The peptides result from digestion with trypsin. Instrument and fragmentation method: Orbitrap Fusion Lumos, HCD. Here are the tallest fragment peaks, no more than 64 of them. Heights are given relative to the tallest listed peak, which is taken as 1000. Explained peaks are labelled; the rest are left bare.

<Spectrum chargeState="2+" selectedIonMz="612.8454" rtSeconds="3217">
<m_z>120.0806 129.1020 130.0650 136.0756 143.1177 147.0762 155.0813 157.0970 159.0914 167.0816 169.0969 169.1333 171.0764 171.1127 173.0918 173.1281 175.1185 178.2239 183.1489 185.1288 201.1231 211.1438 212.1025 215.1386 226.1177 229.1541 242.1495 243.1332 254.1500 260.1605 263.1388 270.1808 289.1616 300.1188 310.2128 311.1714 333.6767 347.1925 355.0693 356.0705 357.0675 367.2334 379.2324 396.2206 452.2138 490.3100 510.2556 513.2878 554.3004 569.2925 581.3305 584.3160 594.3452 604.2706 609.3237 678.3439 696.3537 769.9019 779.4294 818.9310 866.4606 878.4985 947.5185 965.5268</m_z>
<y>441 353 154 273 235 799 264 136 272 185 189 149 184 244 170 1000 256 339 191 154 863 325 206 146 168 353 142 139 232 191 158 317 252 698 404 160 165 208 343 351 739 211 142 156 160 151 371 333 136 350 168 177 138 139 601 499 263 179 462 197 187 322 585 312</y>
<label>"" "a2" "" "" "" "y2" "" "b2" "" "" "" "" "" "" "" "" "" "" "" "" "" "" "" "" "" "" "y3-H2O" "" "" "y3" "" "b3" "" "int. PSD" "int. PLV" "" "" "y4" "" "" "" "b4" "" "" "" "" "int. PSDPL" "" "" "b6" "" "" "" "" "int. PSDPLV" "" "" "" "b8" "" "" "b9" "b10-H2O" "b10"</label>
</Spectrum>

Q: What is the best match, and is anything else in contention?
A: VGIPSDPLVSIGA (0.99)

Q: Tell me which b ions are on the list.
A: b2, b3, b4, b6, b8, b9 and b10.

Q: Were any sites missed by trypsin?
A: No missed sites.

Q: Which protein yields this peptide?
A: 2-aminomuconic semialdehyde dehydrogenase (ALDH8A1, Q9H2A2), residues 316 to 328.